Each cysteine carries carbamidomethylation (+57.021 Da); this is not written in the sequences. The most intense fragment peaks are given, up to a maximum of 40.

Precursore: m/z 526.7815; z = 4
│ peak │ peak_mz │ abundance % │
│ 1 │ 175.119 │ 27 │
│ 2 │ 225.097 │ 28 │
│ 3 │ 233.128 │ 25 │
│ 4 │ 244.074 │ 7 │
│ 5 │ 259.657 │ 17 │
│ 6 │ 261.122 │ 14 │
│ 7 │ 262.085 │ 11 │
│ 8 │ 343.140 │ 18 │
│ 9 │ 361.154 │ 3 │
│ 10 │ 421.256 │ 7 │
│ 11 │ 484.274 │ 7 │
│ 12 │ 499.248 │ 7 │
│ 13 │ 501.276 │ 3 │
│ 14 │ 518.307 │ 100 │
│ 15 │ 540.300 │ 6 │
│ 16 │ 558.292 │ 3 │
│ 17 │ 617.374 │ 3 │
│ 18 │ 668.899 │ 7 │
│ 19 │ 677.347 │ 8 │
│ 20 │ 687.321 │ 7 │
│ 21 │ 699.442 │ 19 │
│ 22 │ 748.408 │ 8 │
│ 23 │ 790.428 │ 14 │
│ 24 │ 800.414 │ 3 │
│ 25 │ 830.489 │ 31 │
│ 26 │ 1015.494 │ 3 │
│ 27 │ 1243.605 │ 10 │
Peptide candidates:
1. VRNEMGLTNVEIMVPFVR - 0.99
Modifications: none
Chemical formula: C92H154N26O26S2
Theoretical neutral mass: 2103.0969 Da
Error: -0.0 ppm
Source protein: Phosphoenolpyruvate synthase (ppsA, Q88L53)
Position in protein: 629-646
Observed mass: 2103.097 Da
Order not shown by the fragments: V1-G6, L7-N9, V10-E11, F16-V17
Fragment assignments: 175.119 y1; 259.657 y4(2+); 421.256 y3; 499.248 b9-18(2+); 501.276 y4-17; 518.307 y4; 617.374 y5; 687.321 b6; 748.408 y6; 1015.494 b9; 1243.605 b11

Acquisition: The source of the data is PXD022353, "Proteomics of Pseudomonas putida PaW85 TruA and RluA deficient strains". The sample derives from Pseudomonas putida KT2440. For digestion, trypsin was used. Source instrument: LTQ Orbitrap XL.